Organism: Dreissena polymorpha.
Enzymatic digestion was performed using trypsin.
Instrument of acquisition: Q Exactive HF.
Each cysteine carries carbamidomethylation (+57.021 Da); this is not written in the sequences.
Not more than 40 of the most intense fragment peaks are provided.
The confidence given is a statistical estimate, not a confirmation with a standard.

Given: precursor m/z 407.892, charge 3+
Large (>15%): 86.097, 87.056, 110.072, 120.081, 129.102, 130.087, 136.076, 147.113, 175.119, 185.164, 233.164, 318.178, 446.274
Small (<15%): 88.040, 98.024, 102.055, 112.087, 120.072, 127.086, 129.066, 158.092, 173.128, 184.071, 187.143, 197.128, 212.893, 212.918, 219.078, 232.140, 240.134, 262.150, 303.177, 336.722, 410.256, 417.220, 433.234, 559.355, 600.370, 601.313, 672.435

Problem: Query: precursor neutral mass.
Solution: The expression (m/z − 1.00728) × 3 evaluates to 1220.654 Da.

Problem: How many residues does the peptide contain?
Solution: The peptide has 11 residues.

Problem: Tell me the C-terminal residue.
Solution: Lysine, K.

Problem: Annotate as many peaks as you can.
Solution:
imm. L/I 86.097
a1 87.056
imm. F 120.081
y1-H2O 129.102
y1-NH3 130.087
y1 147.113
y3 318.178
y6++ 336.722
y7++ 410.256
y4 446.274
y5 559.355
y6 672.435

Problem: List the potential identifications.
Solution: NNSSFILKGNK
Reliability: 99%
Other possibilities: none

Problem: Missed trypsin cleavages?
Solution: 1; cleavage was missed after K8.

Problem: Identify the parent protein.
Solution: Large ribosomal subunit protein eL28 (DPMN_154082, A0A9D4J8T0), residues 14 to 24.

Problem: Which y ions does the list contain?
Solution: y1, y3, y4, y5, y6 and y7.

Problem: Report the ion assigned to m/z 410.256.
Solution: For m/z 410.256, the assignment is y7++: the last 7 residues (FILKGNK), charge 2+.